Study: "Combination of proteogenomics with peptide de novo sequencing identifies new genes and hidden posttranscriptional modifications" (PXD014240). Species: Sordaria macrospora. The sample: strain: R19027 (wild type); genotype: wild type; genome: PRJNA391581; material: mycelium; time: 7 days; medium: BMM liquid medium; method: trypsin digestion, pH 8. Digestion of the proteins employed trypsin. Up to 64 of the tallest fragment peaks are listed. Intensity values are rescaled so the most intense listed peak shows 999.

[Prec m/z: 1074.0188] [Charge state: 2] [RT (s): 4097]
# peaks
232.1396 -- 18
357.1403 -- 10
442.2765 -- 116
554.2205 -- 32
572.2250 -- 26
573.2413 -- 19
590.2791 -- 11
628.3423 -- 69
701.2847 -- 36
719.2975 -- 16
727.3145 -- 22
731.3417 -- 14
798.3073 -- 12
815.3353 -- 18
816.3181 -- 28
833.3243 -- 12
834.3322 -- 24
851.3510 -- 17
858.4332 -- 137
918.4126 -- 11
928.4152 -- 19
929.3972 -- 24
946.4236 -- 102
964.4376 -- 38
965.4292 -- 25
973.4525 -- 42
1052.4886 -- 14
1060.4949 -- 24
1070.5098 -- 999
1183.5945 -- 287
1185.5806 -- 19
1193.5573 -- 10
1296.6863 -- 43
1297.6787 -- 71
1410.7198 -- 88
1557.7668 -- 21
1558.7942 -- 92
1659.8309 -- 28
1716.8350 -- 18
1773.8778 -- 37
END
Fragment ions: y2 = 232.1396, y4 = 442.2765, y6 = 628.3423, y8 = 858.4332, y9 = 973.4525, y10 = 1070.5098, y11 = 1183.5945, y12 = 1296.6863, y13 = 1410.7198, b9 = 851.3510, b10 = 964.4376, y10-H2O = 1052.4886, b4-H2O = 357.1403, b7-H2O = 572.2250, b8-H2O = 719.2975, b9-NH3 = 834.3322, b10-H2O = 946.4236, b11-NH3 = 1060.4949
Plausible peptides:
  ESSAGGTFNIIPDTEGEPLGR (0.99)
Formula: C91H143N25O35
Theoretical neutral mass: 2146.0178 Da
Protein: Histidine kinase/HSP90-like ATPase domain-containing protein (SMACR_04445, A0A8S8ZWW4)
Residues: 150-170
Precursor neutral mass: 2146.023 Da